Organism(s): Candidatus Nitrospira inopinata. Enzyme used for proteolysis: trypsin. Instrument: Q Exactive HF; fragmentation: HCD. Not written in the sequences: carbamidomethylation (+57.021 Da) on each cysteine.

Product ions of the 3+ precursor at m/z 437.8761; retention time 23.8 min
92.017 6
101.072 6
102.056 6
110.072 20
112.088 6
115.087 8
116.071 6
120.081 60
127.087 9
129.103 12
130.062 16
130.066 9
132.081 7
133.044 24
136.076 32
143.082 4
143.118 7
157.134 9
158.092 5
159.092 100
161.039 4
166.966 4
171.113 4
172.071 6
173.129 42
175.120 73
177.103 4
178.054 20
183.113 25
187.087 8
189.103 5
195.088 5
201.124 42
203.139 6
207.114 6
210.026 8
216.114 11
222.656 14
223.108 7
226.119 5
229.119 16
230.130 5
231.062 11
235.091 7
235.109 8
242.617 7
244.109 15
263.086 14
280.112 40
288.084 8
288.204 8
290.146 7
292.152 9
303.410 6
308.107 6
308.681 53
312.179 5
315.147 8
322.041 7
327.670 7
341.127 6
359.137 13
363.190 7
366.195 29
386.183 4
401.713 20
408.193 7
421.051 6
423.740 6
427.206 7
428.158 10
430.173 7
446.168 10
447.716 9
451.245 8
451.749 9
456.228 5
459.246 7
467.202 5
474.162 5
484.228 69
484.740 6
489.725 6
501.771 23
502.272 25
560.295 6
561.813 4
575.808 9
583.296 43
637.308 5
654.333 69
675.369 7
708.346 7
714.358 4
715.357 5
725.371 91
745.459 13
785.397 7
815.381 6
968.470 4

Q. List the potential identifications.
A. LDDGWAAVGHDR
Confidence: almost certain, 99%

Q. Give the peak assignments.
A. {"H immonium": 110.07, "R-NH3 immonium": 112.09, "internal AA-CO": 115.09, "internal AA": 143.08, "internal AV-CO": 143.12, "y1-NH3": 158.09, "W immonium": 159.09, "internal AV": 171.11, "y1": 175.12, "internal GH": 195.09, "a2": 201.12, "internal GW-CO": 216.11, "b2": 229.12, "internal DD": 231.06, "y4 2+": 242.62, "internal GW": 244.11, "internal DDG": 288.08, "y2": 290.15, "y5 2+": 292.15, "internal GWA": 315.15, "y6 2+": 327.67, "internal DGW": 359.14, "y7 2+": 363.19, "internal GWAA": 386.18, "y3": 427.21, "internal DGWA": 430.17, "y8-NH3 2+": 447.72, "y8 2+": 456.23, "y4-NH3": 467.20, "internal DDGW": 474.16, "y4": 484.23, "y9 2+": 484.74, "y5": 583.30, "y6-NH3": 637.31, "y6": 654.33, "y7-NH3": 708.35, "y7": 725.37, "y9": 968.47}

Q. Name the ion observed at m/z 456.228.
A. m/z 456.228: y8 2+, the last 8 residues (WAAVGHDR), charge 2+.

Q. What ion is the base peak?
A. The signal at m/z 159.092 corresponds to W immonium, namely the immonium ion of tryptophan.

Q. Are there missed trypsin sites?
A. No missed sites.